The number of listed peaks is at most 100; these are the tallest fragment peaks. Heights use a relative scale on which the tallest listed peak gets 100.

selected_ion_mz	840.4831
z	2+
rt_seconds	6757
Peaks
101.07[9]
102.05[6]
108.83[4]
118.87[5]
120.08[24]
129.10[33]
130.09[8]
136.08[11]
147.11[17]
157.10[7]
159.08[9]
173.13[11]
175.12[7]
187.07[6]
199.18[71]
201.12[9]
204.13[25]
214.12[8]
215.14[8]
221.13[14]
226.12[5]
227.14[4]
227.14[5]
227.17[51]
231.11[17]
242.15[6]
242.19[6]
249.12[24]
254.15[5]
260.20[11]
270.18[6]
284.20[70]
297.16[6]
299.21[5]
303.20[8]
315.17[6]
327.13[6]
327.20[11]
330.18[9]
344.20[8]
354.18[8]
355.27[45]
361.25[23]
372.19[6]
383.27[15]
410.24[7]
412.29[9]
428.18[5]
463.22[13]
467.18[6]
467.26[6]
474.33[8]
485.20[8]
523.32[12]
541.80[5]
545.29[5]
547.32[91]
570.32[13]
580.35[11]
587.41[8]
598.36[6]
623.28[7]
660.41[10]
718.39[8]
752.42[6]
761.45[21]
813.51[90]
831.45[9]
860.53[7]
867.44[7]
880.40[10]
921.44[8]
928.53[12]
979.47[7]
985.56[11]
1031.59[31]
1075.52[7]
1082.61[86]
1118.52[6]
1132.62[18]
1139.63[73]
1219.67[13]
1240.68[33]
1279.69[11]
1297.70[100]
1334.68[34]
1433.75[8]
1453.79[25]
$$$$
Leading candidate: LIGVGTGPGDPELLTLK - 65%; or LIGVGTGPGDPELLTIK - 35%
These differ only by I and L, which have the same mass.
Interpreted peaks (top candidate):
m/z 102.05: imm. E
m/z 129.10: y1-H2O
m/z 130.09: y1-NH3
m/z 147.11: y1
m/z 157.10: internal GV
m/z 159.08: internal GT
m/z 199.18: a2
m/z 214.12: internal GVG
m/z 215.14: internal LT
m/z 227.17: b2
m/z 242.19: y2-H2O
m/z 260.20: y2
m/z 270.18: internal IGV
m/z 284.20: b3
m/z 327.13: internal GPGD
m/z 327.20: internal IGVG
m/z 355.27: a4
m/z 361.25: y3
m/z 383.27: b4
m/z 474.33: y4
m/z 523.32: b6-H2O
m/z 541.80: y10^2
m/z 570.32: y11^2
m/z 580.35: b7-H2O
m/z 587.41: y5
m/z 598.36: b7
m/z 718.39: y15-H2O^2
m/z 752.42: b9
m/z 813.51: y7
m/z 928.53: y8
m/z 985.56: y9
m/z 1082.61: y10
m/z 1139.63: y11
m/z 1240.68: y12
m/z 1279.69: y13-H2O
m/z 1297.70: y13
m/z 1453.79: y15

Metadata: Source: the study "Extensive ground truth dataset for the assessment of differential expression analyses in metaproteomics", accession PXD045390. Proteolysis was carried out with trypsin. Mass spectrometer Orbitrap Exploris 480, fragmentation HCD.